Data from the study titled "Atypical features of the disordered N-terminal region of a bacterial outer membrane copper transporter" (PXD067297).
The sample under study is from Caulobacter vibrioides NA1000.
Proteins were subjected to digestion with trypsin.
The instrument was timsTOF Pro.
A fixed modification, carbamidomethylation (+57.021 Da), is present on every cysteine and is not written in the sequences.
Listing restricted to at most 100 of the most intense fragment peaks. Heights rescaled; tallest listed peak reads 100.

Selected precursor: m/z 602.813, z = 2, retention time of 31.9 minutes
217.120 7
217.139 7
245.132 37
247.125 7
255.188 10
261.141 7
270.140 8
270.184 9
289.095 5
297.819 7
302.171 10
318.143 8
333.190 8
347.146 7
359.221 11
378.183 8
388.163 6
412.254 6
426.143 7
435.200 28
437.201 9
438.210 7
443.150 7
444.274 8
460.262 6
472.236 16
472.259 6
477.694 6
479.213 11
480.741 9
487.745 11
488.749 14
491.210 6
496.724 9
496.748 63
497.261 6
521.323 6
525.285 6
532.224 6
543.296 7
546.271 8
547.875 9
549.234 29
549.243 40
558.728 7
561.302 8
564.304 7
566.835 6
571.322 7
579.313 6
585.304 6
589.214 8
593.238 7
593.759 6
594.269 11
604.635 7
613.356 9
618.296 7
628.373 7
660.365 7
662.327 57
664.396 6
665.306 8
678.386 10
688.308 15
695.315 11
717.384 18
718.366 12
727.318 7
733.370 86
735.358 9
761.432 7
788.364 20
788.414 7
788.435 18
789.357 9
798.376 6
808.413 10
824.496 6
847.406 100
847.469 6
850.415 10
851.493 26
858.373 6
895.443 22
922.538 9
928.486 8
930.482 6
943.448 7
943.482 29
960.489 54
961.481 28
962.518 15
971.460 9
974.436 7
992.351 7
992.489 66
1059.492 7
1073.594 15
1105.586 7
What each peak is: [(847.406, "y8+"), (733.370, "y7+"), (662.327, "y6+"), (960.489, "y9+"), (549.243, "y5+"), (245.132, "b2+"), (943.482, "y9-NH3+"), (435.200, "y4+"), (472.236, "y9-NH3++"), (1073.594, "y10+"), (480.741, "y9++"), (217.139, "a2+"), (543.296, "b5+"), (472.259, "b4+"), (532.224, "y5-NH3+"), (525.285, "b5-H2O+"), (412.254, "int. IINA"), (388.163, "int. LNC"), (289.095, "int. CGA")]
Peptide: MIINALNCGAK
How sure: 0.99
Modifications: only the fixed ones
Formula: C50H89N15O15S2
Monoisotopic mass: 1203.6104 Da
Explained intensity: 37%
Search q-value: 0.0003
From protein: Malate synthase (CCNA_01843, A0A0H3C7J5)
Species: Caulobacter vibrioides
Measured neutral mass: 1203.611 Da
Looks chimeric with: NVPSLTMQGMK (2+), giving y5+ 594.269, y6+ 695.315, y9+ 992.489, b10+ 1059.492